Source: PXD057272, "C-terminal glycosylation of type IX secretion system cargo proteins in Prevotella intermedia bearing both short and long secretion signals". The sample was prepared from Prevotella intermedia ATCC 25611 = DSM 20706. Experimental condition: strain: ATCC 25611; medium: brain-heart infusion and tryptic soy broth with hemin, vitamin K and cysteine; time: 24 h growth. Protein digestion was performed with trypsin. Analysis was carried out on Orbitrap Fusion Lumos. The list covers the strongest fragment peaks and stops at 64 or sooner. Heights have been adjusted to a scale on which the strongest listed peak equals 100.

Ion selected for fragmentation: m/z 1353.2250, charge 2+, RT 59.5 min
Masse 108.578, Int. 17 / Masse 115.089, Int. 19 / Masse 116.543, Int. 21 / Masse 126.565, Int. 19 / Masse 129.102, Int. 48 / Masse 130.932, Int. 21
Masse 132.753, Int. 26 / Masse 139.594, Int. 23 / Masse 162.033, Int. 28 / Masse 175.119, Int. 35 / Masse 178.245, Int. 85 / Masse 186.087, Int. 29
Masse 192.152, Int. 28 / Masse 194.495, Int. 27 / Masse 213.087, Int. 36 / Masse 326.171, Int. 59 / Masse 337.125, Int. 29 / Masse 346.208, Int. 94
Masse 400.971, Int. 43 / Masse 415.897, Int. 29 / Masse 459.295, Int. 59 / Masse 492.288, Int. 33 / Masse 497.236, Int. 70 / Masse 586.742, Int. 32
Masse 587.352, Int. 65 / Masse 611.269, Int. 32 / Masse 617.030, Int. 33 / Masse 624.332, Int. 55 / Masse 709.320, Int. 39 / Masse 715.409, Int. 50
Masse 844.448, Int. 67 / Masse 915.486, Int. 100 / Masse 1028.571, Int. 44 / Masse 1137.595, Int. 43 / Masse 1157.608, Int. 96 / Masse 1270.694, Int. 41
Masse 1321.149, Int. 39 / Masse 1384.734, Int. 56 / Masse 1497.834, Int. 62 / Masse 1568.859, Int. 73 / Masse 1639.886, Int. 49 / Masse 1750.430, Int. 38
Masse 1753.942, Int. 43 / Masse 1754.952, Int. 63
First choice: no peptide assigned